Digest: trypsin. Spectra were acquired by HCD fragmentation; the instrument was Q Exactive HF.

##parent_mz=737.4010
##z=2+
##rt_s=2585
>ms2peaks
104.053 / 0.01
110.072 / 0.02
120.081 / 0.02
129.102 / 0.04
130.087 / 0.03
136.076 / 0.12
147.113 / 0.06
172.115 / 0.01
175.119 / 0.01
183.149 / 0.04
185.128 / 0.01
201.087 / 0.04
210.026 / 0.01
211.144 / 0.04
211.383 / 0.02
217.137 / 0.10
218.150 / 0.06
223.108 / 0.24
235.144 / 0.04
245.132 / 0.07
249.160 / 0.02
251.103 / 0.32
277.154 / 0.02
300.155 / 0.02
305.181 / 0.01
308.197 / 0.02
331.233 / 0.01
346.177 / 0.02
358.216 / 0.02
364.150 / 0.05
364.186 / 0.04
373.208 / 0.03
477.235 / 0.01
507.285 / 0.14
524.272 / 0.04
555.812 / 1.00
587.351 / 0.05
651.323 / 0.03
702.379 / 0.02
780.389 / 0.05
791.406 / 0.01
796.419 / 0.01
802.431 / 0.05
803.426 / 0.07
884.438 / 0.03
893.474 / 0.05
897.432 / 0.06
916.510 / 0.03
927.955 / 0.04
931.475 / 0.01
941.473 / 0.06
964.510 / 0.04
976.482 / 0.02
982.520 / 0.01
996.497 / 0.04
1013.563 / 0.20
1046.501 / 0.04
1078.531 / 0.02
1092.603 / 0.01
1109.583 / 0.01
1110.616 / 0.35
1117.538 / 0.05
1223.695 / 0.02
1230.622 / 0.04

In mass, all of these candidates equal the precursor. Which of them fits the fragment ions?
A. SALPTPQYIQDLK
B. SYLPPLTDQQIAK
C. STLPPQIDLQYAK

Which one? B, SYLPPLTDQQIAK. Totals of matched b and y ions: 1 for A, 14 for B and 2 for C.

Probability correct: 99%
Peak identities:
555.812: y_10^2
1110.616: y_10
251.103: b_2
223.108: a_2
1013.563: y_9
507.285: y_9^2
136.076: Y immonium
803.426: y_7
218.150: y_2
147.113: y_1
587.351: y_5
183.149: internal LP-CO
129.102: y_1-H2O
364.186: b_3
524.272: internal PPLTD
211.144: internal LP
916.510: y_8
130.087: y_1-NH3
702.379: y_6
277.154: internal YL
249.160: internal YL-CO
1223.695: y_11
346.177: b_3-H2O
308.197: internal LPP
331.233: y_3
185.128: internal IA
1092.603: y_10-H2O